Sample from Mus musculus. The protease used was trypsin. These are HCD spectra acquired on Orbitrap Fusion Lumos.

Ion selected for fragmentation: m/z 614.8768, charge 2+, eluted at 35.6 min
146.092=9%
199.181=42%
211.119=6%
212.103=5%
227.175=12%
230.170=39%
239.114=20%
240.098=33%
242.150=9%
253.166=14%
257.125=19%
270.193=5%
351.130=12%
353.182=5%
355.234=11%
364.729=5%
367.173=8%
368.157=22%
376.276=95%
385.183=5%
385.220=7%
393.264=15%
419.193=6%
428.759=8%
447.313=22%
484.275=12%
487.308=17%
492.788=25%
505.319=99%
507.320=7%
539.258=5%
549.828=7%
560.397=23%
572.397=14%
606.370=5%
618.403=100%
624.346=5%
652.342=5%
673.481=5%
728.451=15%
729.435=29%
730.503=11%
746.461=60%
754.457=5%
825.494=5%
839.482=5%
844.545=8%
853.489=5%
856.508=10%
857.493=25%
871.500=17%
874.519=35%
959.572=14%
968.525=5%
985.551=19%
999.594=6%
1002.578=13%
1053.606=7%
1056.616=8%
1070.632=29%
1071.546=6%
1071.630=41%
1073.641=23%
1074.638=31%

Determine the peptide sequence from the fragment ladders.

Precursor at m/z 614.8768 and 2+, hence neutral mass 1227.739 Da.

The y ions, taken from the C-terminus, build up from water plus a proton (19.018):
y1 376.276: +357.258 = K(+229.16)
y2 505.319: +129.043 = E
y3 618.403: +113.084 = L/I
y4 746.461: +128.058 = Q
y5 874.519: +128.058 = Q
y6 1002.578: +128.059 = Q
Last y -> MH+ (whole peptide): 226.17 = a gap consistent with L/I + L/I

The b series goes from the N-terminus, and its starting value is a proton (1.007):
b2 227.175: +226.168 = a gap consistent with L/I + L/I
b3 355.234: +128.059 = Q

What the steps support is [226.168 Da]QQQLEK[+229.1629]; they leave the rest open. L stands for leucine or isoleucine, which have the same mass.

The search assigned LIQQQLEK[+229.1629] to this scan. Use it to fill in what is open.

Gap 226.168 -> LI (226.168)
Calculated mass 1227.739 Da; observed 1227.739 Da.

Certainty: 99%
Assigned peaks: 199.181 a2, 227.175 b2, 230.170 cleaved tag, 242.150 int(IQ), 257.125 int(QQ), 355.234 b3, 364.729 y4-18^2, 376.276 y1, 385.183 int(QQQ), 428.759 y5-18^2, 487.308 y2-18, 492.788 y6-18^2, 505.319 y2, 606.370 p-17^2, 618.403 y3, 728.451 y4-18, 729.435 y4-17, 746.461 y4, 856.508 y5-18, 857.493 y5-17, 874.519 y5, 985.551 y6-17, 1002.578 y6